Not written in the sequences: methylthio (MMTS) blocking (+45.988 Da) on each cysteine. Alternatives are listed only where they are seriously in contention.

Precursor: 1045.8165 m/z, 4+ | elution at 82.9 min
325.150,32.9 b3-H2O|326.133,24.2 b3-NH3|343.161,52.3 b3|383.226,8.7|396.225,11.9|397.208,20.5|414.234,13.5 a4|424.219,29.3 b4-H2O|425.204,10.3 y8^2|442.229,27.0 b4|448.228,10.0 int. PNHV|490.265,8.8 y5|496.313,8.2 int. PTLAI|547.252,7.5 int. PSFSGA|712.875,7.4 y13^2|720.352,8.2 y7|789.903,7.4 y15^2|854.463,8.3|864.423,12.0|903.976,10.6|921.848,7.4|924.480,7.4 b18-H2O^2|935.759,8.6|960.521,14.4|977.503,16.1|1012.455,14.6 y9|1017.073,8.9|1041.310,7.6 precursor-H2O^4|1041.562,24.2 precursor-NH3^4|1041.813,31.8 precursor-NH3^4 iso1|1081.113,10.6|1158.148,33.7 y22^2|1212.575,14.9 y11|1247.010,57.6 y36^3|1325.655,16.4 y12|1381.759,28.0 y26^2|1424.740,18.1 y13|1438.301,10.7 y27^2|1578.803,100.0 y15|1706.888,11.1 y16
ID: QVDVPSFSGAFGILPNHVPTLAILKPGVITVYETEGASQK
ID confidence: good, 90%
Precursor mass error: +2.7 ppm | Intensity explained: 82% | Bonds covered: 14 of 39 | Precursor neutral mass: 4179.237 Da

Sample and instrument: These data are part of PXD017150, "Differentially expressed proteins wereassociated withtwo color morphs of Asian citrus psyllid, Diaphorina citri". Source organism: Diaphorina citri. The peptides come from proteins digested with trypsin. Which instrument? Q Exactive.